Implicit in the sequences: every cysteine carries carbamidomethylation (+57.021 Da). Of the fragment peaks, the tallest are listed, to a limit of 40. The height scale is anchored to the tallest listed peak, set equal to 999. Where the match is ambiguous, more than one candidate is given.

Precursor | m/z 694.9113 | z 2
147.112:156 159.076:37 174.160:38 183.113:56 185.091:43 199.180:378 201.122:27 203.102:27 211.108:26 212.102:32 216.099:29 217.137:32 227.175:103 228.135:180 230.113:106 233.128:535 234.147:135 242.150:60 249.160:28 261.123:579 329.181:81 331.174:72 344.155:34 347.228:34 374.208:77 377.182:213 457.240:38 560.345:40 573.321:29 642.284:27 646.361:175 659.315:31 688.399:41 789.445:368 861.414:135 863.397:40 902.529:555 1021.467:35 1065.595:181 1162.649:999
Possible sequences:
1. LIPYITQNVISK [0.99]
PTMs: none
Precursor error: +0.4 ppm
Explained intensity: 77%
Cleavages seen: 9 of 11
Protein: Uncharacterized protein T20B12.3 (T20B12.3, P41843)
Precursor neutral mass: 1387.808 Da
Order taken from the database: N8-V9
What each peak is:
147.112: y1
183.113: int(IS-H2O)
199.180: a2
201.122: int(IS)
212.102: int(TQ-H2O)
227.175: b2
230.113: int(TQ)
233.128: int(PY-CO)
234.147: y2
261.123: int(PY)
344.155: int(TQN)
347.228: y3
374.208: int(IPY)
457.240: int(ITQN)
560.345: y5
573.321: y10-NH3^2
688.399: y6
789.445: y7
902.529: y8
1065.595: y9
1162.649: y10

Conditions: The sample material stems from Caenorhabditis elegans. Conditions of this sample: material: whole worm lysate, RNA bait pulldown; time: gravid adult; medium: NGM plates with E. coli HB101. The digesting enzyme was trypsin. Mass spectrometer used: Q Exactive. Fragment peaks have been charge-reduced to 1+ wherever their charge could be determined.